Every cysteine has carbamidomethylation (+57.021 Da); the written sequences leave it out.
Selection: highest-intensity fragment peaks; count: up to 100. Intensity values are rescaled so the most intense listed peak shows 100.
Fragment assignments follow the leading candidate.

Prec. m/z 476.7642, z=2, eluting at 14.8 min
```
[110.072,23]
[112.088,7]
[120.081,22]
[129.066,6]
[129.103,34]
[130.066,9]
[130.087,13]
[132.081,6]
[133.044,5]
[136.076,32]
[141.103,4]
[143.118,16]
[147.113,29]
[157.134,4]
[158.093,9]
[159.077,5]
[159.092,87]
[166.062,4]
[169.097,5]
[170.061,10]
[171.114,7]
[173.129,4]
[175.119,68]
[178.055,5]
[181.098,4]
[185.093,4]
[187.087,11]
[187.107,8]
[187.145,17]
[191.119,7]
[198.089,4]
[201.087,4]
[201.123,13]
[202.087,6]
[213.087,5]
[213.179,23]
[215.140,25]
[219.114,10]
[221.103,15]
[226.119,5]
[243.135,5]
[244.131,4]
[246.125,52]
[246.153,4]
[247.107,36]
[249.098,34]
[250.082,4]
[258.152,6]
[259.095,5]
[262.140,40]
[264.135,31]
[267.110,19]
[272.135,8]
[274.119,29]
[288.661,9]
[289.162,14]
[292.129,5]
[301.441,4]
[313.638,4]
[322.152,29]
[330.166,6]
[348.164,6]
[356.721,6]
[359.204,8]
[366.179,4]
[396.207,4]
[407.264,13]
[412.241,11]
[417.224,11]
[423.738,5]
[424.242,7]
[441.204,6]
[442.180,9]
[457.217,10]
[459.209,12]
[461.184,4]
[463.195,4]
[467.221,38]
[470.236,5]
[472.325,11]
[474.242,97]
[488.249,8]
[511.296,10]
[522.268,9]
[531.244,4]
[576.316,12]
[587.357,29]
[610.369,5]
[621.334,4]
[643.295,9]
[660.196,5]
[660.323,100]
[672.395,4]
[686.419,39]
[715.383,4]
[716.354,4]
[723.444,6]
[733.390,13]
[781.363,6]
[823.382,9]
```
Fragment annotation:
175.119: y(1) +R
246.153: y(2) +A
472.325: y(4) +LI
587.357: y(5) +D
686.419: y(6) +V
412.241: y(7) 2+ +H
267.110: b(2) +EH
366.179: b(3) +V
158.093: y(1)-NH3
249.098: b(2)-H2O
348.164: b(3)-H2O
463.195: b(4)-H2O
110.072: immonium H
112.088: immonium R-NH3
First choice: EHVDLIAR, confident, 99%
Mods: none; Mass error: +0.1 ppm; Intensity explained: 18%; Backbone bonds with an ion: 6 of 7; Source protein: Protein RRP5 homolog (pdcd11, A0A8M1NCQ8); Location: 1704-1711; Protein's organism: Danio rerio; Measured neutral mass: 951.514 Da; Order not shown by the fragments: none
Another precursor seems to contribute: QYWGQNR (2+), giving y(2) 289.162, b(2) 292.129, y(3) 417.224, y(4) 474.242, y(5) 660.323, y(6) 823.382

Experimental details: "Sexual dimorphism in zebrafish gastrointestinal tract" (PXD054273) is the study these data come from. Organism of origin: Danio rerio. Sample conditions: material: gastrointestinal tract. Enzyme used for proteolysis: trypsin. Acquired on Q Exactive HF with HCD.